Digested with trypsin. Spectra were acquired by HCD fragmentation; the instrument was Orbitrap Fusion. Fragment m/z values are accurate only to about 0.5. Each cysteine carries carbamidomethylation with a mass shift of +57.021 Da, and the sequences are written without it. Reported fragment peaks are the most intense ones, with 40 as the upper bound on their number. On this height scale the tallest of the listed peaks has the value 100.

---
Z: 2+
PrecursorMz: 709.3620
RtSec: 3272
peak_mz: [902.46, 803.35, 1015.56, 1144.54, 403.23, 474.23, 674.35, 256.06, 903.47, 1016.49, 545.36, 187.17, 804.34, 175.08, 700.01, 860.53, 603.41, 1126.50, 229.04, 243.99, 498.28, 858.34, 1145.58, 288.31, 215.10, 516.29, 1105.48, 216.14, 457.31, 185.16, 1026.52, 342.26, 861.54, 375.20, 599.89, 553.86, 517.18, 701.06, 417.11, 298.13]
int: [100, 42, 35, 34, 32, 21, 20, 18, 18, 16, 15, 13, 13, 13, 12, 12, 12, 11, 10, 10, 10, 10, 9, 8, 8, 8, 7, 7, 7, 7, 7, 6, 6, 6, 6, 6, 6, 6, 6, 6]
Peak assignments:
m/z 288.31: y2+
m/z 417.11: y3+
m/z 474.23: y4+
m/z 545.36: y5+
m/z 674.35: y6+
m/z 803.35: y7+
m/z 902.46: y8+
m/z 1015.56: y9+
m/z 1144.54: y10+
m/z 403.23: b4+
m/z 516.29: b5+
m/z 457.31: y4-NH3+
m/z 1126.50: y10-H2O+
m/z 256.06: b3-H2O+
m/z 498.28: b5-H2O+
m/z 375.20: a4+
m/z 175.08: b2+ or y1+
m/z 804.34: y7+ M+1
m/z 903.47: y8+ M+1
m/z 1016.49: y9+ M+1
m/z 1145.58: y10+ M+1
Ranking:
  SSVEIVEEAGELR - very high, 99%
Cleavages seen: 9 of 12 | Termini: one end was not made by the enzyme | Stretches of unproven order: S1-V3, L12-R13